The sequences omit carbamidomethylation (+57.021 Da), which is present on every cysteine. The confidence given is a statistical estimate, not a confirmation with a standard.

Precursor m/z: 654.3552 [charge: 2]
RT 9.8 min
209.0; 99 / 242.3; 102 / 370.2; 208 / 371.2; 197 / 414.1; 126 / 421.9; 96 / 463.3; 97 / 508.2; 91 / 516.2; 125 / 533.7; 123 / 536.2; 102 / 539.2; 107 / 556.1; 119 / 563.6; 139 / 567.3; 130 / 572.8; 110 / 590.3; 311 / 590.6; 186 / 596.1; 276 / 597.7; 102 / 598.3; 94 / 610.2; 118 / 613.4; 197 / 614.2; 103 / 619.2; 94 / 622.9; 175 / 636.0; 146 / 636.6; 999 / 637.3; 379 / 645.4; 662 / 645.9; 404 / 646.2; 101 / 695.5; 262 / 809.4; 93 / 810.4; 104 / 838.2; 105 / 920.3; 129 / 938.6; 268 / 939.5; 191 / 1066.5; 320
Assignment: IKQENPNLSHK, probability 99%
Modified residues: none
Calculated mass: 1306.6993 Da
Mass error: -2.7 ppm
Cleavages seen: 5 of 10
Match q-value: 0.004
Organism: Prymnesium parvum
Neutral mass: 1306.696 Da
Order taken from the database: I1-K2, N7-K11
Annotated peaks: 242.3 [b2], 370.2 [b3], 533.7 [y9^2+], 598.3 [y5], 613.4 [b5], 645.4 [precursor-18^2+], 695.5 [y6], 809.4 [y7], 938.6 [y8], 939.5 [y8 13C], 1066.5 [y9]

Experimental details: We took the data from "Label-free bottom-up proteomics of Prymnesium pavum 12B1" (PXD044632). The origin of the sample is Prymnesium parvum. Sample conditions: strain: 12B1; material: lyophilized cell pellet; extract: tryptic peptides (urea/SDS lysate). The proteins were cleaved with trypsin. Fragment spectra were generated by CID and measured on Orbitrap Fusion. The fragment scans are low resolution (about ±0.5 m/z).